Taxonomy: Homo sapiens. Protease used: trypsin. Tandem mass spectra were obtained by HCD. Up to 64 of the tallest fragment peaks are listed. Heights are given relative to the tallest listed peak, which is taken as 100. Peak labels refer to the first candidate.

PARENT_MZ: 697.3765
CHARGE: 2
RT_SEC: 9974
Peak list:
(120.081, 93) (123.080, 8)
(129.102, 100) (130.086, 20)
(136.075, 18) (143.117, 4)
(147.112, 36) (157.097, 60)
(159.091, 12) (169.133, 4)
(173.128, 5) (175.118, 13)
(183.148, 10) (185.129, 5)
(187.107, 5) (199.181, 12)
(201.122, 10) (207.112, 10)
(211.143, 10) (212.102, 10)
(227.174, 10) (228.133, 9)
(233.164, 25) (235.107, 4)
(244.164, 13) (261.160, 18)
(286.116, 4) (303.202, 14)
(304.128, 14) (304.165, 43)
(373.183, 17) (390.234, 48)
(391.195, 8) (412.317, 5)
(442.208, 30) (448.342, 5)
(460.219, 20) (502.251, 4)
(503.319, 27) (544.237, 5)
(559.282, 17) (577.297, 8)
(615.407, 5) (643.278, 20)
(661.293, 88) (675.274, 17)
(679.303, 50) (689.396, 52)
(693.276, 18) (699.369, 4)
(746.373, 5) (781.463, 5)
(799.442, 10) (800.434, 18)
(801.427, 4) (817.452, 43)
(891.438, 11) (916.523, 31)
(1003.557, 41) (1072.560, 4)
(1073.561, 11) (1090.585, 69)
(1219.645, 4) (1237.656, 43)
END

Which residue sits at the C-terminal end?
Residue: lysine (K).

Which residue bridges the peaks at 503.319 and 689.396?
The spacing comes out at 186.077. That corresponds to tryptophan (W), residue mass 186.079.

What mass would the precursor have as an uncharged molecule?
That works out to 1392.738 Da: (m/z − 1.00728) × 2.

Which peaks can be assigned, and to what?
147.112 -> y1, 303.202 -> y3, 390.234 -> y4, 503.319 -> y5, 689.396 -> y6, 817.452 -> y7, 916.523 -> y8, 1003.557 -> y9, 1090.585 -> y10, 1237.656 -> y11, 157.097 -> b1, 304.165 -> b2, 391.195 -> b3, 577.297 -> b5, 891.438 -> b7, 130.086 -> y1-NH3, 799.442 -> y7-H2O, 800.434 -> y7-NH3, 1219.645 -> y11-H2O, 373.183 -> b3-H2O, 460.219 -> b4-H2O, 559.282 -> b5-H2O, 129.102 -> a1, 173.128 -> LS-CO internal, 187.107 -> SV internal, 201.122 -> LS internal, 207.112 -> FS-CO internal, 228.133 -> VQ internal, 235.107 -> FS internal, 120.081 -> immonium F, 159.091 -> immonium W

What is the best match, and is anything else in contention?
* [Carbamyl]-IFSSVQWLSGVK (99%)

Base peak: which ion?
m/z 129.102 corresponds to a1, i.e. the first residue (I), charge 1+, minus CO.

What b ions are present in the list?
b1, b2, b3, b5 and b7.